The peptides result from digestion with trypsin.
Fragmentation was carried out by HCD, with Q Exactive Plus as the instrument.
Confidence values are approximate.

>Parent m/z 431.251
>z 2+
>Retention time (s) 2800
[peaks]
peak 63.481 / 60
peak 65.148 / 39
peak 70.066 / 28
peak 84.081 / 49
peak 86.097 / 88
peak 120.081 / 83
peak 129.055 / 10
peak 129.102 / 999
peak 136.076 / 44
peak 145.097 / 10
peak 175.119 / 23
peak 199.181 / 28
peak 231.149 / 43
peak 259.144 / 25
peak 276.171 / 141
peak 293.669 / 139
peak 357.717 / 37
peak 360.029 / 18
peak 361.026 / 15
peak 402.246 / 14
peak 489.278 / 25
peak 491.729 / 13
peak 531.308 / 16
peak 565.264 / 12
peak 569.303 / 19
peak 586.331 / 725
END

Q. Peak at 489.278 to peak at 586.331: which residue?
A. The gap equals 97.053 and corresponds to proline (P), which has a residue mass of 97.053.

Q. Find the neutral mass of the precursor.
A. 860.487 Da, found by subtracting 1.00728 from the m/z and multiplying the difference by 2.

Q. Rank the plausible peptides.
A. FKPSLNR (prob. 99%)

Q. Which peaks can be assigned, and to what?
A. 175.119 [y1]; 402.246 [y3]; 489.278 [y4]; 586.331 [y5]; 293.669 [y5^2]; 357.717 [y6^2]; 276.171 [b2]; 569.303 [y5-17]; 259.144 [b2-17]; 70.066 [imm P]; 84.081 [imm K-17]; 86.097 [imm L/I]; 120.081 [imm F]